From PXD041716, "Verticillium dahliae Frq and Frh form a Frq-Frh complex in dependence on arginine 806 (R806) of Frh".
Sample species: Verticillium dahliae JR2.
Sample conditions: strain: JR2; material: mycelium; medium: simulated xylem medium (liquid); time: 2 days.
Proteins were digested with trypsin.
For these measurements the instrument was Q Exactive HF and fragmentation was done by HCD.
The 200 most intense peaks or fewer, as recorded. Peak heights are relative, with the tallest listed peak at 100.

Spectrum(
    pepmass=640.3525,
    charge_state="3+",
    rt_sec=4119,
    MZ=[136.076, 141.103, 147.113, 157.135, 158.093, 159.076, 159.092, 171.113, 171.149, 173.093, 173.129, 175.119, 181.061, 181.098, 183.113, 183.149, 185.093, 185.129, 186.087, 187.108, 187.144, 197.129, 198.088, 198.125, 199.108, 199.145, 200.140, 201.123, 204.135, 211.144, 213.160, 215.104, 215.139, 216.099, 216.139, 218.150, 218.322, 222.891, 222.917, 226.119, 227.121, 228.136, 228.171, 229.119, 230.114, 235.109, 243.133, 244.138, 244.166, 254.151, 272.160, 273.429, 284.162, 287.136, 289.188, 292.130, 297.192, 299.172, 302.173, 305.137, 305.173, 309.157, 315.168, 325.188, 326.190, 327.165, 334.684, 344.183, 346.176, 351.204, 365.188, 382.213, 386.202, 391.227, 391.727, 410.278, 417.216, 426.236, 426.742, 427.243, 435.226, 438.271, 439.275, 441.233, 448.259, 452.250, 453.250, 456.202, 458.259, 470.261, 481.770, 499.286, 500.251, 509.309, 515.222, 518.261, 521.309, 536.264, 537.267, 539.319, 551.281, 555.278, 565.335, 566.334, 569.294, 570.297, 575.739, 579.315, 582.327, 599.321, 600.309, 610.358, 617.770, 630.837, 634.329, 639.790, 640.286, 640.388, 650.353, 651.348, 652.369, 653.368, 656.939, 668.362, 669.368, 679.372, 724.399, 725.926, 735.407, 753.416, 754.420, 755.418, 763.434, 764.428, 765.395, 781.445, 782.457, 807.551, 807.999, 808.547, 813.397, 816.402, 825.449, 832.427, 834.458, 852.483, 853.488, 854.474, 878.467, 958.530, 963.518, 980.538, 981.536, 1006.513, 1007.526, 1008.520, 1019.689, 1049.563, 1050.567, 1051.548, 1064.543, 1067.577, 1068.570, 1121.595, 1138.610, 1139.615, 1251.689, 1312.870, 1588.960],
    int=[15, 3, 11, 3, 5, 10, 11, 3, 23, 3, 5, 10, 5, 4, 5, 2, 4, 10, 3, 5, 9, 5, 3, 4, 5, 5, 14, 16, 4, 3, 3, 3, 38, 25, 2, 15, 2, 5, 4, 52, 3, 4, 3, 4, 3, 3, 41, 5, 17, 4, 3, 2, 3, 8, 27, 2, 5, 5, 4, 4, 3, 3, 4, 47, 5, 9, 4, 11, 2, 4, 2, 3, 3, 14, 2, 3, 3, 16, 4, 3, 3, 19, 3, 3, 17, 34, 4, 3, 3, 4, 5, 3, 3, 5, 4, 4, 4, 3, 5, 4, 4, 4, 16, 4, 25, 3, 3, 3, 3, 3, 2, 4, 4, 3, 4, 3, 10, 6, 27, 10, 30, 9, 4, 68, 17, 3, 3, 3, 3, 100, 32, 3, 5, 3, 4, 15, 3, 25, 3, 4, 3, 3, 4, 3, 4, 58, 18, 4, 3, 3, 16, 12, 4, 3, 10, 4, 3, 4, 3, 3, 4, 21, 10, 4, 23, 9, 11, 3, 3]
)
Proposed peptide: IETPQVIASQVTSLYAAK
Conf.: 0.99
Mods: none; Molecular formula: C86H143N21O28; Share of listed intensity explained: 69%; Cleavages seen: 16 of 17; Neutral mass: 1918.036 Da; Order not shown by the fragments: I1-E2
Identified fragments: 136.076: immonium Y | 147.113: y1 | 157.135: int. IA-CO | 159.076: int. AS | 171.113: int. TP-CO | 181.098: int. TP-H2O | 185.129: int. IA | 198.088: int. SQ-H2O | 198.125: int. PQ-CO | 199.108: int. TP | 200.140: y2-H2O | 201.123: y2-NH3 | 213.160: int. VI | 215.139: a2 | 216.099: int. SQ | 218.150: y2 | 226.119: int. PQ | 227.121: int. PQ M+1 | 228.136: int. QV | 235.109: int. YA | 243.133: b2 | 244.138: b2 M+1 | 272.160: y3-NH3 | 284.162: int. TSL-H2O | 287.136: int. ASQ | 289.188: y3 | 302.173: int. TSL | 309.157: int. TPQ-H2O | 315.168: int. SQV | 325.188: int. PQV | 326.190: int. PQV M+1 | 327.165: int. TPQ | 344.183: b3 | 386.202: int. ASQV | 426.236: int. TPQV | 435.226: y4-NH3 | 438.271: int. PQVI | 439.275: int. PQVI M+1 | 441.233: b4 | 452.250: y4 | 453.250: y4 M+1 | 481.770: y9-H2O²⁺ | 509.309: int. PQVIA | 551.281: b5-H2O | 565.335: y5 | 566.334: y5 M+1 | 569.294: b5 | 570.297: b5 M+1 | 650.353: b6-H2O | 652.369: y6 | 653.368: y6 M+1 | 668.362: b6 | 669.368: b6 M+1 | 735.407: y7-H2O | 753.416: y7 | 754.420: y7 M+1 | 755.418: y7 M+2 | 763.434: b7-H2O | 764.428: b7-NH3 | 781.445: b7 | 852.483: b8 | 853.488: b8 M+1 | 963.518: y9-NH3 | 980.538: y9 | 981.536: y9 M+1 | 1049.563: b10-H2O | 1050.567: b10-H2O M+1 | 1067.577: b10 | 1121.595: y11-NH3 | 1138.610: y11 | 1139.615: y11 M+1 | 1251.689: y12